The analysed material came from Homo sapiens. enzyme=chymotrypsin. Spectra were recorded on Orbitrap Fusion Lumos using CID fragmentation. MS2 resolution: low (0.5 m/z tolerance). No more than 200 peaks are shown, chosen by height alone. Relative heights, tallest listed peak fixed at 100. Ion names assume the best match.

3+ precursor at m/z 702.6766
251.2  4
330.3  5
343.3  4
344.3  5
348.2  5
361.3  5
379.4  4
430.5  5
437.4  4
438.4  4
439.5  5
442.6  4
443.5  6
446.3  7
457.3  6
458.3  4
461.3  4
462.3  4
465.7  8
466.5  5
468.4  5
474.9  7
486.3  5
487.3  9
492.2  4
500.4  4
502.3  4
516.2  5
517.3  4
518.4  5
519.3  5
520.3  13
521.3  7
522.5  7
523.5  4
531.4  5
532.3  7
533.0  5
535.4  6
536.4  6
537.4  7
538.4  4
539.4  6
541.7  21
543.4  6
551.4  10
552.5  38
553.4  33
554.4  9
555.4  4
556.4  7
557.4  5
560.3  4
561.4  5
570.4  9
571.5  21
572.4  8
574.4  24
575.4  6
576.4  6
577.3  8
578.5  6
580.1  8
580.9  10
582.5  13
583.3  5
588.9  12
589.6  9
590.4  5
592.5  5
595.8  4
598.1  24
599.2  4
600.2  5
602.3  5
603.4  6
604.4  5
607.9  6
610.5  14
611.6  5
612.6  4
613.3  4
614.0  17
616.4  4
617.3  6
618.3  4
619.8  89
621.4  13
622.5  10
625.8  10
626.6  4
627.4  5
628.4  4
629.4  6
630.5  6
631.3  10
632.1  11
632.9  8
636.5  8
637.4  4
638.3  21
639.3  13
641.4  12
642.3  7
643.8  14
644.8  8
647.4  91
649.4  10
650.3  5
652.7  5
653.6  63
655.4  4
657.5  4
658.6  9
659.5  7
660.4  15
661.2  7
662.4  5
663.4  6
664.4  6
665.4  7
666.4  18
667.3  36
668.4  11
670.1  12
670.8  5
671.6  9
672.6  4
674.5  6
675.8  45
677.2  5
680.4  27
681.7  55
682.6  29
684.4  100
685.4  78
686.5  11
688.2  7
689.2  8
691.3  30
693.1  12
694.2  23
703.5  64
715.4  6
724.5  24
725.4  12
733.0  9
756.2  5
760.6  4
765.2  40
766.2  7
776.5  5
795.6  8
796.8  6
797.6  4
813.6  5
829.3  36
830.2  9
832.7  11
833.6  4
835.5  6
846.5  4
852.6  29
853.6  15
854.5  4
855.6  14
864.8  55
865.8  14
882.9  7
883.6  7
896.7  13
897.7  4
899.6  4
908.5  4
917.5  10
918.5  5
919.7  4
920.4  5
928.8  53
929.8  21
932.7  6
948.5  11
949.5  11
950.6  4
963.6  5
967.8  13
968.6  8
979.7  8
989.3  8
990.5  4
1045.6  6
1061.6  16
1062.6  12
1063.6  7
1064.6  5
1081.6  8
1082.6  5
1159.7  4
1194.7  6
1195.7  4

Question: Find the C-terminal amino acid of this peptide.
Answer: Methionine, symbol M.

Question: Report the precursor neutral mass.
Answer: Taking the proton mass 1.00728 off the m/z and then multiplying by 3 gives 2105.008 Da.

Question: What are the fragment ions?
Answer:
- 715.4: y6
- 917.5: y8 +AM
- 1045.6: y9 +K
- 580.1: y10(2+) +I
- 577.3: b5
- 948.5: b9
- 1061.6: b10 +I
- 765.2: b14(2+)
- 829.3: b15(2+) +Q
- 864.8: b16(2+) +A
- 928.8: b17(2+) +Q
- 855.6: b16-H2O(2+)
- 631.3: b6-NH3 or b12(2+)
- 918.5: y8 iso1
- 1062.6: b10 iso1

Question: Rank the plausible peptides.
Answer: TTRAM[Oxidation]AQTAIKAMHQAQTM - strong

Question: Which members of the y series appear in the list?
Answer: y6, y8, y9 and y10.